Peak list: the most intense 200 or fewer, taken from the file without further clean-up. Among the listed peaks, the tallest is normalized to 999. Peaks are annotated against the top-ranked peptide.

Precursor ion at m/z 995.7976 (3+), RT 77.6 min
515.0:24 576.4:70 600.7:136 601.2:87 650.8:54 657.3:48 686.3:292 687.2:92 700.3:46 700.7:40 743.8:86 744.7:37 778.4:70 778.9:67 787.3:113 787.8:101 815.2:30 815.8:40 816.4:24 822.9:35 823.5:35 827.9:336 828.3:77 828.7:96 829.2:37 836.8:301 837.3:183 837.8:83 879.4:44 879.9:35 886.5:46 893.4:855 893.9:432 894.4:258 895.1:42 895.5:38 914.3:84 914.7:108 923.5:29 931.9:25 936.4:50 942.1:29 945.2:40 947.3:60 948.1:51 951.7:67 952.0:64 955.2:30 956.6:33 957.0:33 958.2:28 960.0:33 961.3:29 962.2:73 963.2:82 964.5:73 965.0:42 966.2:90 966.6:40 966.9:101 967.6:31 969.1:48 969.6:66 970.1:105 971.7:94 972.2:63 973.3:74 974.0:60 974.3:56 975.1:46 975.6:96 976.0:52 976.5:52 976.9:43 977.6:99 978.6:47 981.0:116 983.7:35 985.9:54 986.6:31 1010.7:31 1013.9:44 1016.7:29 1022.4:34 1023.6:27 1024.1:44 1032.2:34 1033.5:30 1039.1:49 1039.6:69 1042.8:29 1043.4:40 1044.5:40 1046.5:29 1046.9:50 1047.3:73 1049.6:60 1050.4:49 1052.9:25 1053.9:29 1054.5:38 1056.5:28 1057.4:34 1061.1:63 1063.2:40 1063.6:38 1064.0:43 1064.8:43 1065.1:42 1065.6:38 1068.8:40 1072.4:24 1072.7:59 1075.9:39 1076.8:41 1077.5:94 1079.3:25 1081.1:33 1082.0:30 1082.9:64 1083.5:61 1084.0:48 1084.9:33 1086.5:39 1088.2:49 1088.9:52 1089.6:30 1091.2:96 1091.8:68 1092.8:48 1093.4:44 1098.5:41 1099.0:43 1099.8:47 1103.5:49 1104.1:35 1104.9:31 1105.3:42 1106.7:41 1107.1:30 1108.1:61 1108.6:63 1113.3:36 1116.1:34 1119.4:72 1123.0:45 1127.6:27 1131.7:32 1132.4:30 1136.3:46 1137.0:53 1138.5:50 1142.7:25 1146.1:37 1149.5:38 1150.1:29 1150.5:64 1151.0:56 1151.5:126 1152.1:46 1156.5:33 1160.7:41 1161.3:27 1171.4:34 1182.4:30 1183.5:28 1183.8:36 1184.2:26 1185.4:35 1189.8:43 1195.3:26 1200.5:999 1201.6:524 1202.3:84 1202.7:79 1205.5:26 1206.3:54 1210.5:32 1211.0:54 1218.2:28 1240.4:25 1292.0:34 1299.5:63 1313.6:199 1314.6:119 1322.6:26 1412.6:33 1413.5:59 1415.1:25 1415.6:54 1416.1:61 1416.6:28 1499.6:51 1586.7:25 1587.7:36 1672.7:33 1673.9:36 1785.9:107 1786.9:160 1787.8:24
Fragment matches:
686.3,y5
886.5,y7
1046.5,y8
1103.5,y9
1200.5,y10
600.7,y10^2
1313.6,y11
1412.6,y12
1499.6,y13
1586.7,y14
576.4,b2
743.8,b10^2
787.3,b11^2
1672.7,b12
836.8,b12^2
1785.9,b13
893.4,b13^2
827.9,b12-18^2
687.2,y5 M+1
1201.6,y10 M+1
1314.6,y11 M+1
1673.9,b12 M+1
What it could be:
1. (tmtpro)-RDPC(cam)GC(cam)YSVSSVLPGC(cam)AEPWNNR, 99%
Precursor mass error: +1.9 ppm
Matched intensity: 32%
Bond coverage: 10 of 22
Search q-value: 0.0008
Order not fixed by the main ion series: R1-D2, P3-V9, A17-E18, P19-R23

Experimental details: The sample under study is from Macaca mulatta. enzyme=trypsin. Measurements were performed with Orbitrap Fusion as the instrument. Fragment masses are of low resolution, good to about 0.5 m/z.